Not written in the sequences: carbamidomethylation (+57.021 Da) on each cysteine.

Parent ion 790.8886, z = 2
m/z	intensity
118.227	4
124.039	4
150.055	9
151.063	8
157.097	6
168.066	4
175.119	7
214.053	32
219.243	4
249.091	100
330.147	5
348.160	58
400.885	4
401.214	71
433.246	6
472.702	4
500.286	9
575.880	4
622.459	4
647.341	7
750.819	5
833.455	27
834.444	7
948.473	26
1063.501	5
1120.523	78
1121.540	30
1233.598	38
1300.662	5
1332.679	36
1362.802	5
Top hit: TM[+15.9949]VLGDDSVFVPER, confident, 99%
Molecular formula: C68H109N17O24S | Calculated monoisotopic mass: 1579.7552 Da | Precursor mass error: +4.7 ppm | Bond coverage: 10 of 13 | Protein's organism: Caenorhabditis elegans | Measured neutral mass: 1579.763 Da
Labelled peaks:
175.119	y1
249.091	b2
330.147	b3-H2O
348.160	b3
401.214	y3
433.246	internal SVFV
500.286	y4
647.341	y5
833.455	y7
948.473	y8
1063.501	y9
1120.523	y10
1233.598	y11
1332.679	y12

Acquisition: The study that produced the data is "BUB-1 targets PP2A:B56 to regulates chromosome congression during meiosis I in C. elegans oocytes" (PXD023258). The sample analysed here came from Caenorhabditis elegans. The sample: material: embryo extract; genotype: endogenous GFP-tagged BUB-1; treatment: GFP nanobody pull-down. The proteins had been digested by trypsin. Instrument: Q Exactive Plus.